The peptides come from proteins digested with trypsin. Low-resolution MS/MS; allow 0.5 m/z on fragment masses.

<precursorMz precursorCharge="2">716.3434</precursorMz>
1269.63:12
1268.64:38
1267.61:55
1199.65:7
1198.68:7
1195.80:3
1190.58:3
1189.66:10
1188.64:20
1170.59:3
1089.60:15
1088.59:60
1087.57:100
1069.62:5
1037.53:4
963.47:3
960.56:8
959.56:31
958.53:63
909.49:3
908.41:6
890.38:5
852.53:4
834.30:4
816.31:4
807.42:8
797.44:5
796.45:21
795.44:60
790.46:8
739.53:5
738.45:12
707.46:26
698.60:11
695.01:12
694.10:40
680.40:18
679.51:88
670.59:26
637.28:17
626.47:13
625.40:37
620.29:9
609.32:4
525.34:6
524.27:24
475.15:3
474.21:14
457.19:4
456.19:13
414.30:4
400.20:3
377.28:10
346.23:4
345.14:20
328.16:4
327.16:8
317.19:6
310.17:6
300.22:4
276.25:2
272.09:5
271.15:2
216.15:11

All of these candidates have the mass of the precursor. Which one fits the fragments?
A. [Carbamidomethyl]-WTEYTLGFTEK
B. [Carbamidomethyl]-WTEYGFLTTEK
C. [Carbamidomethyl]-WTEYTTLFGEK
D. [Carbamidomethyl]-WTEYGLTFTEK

D
Matching the b and y ions to the spectrum gives 13 for A, 11 for B, 10 for C and 15 for D.

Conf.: high, 85%
Ions assigned: 276.25 is y2 +EK; 377.28 is y3 +T; 524.27 is y4 +F; 625.40 is y5 +T; 738.45 is y6 +L; 795.44 is y7 +G; 958.53 is y8 +Y; 1087.57 is y9 +E; 1188.64 is y10 +T; 345.14 is b2 +[Carbamidomethyl]-WT; 474.21 is b3 +E; 637.28 is b4 +Y; 807.42 is b6 +GL; 908.41 is b7 +T; 1069.62 is y9-H2O; 1170.59 is y10-H2O; 327.16 is b2-H2O; 456.19 is b3-H2O; 620.29 is b4-NH3; 890.38 is b7-H2O; 1037.53 is b8-H2O; 1267.61 is b10-H2O; 216.15 is a1; 317.19 is a2; 609.32 is a4; 707.46 is prec-H2O++; 475.15 is b3 isotope; 525.34 is y4 isotope; 626.47 is y5 isotope; 739.53 is y6 isotope; 796.45 is y7 isotope; 909.49 is b7 isotope; 959.56 is y8 isotope; 1088.59 is y9 isotope; 1189.66 is y10 isotope; 1268.64 is b10-H2O isotope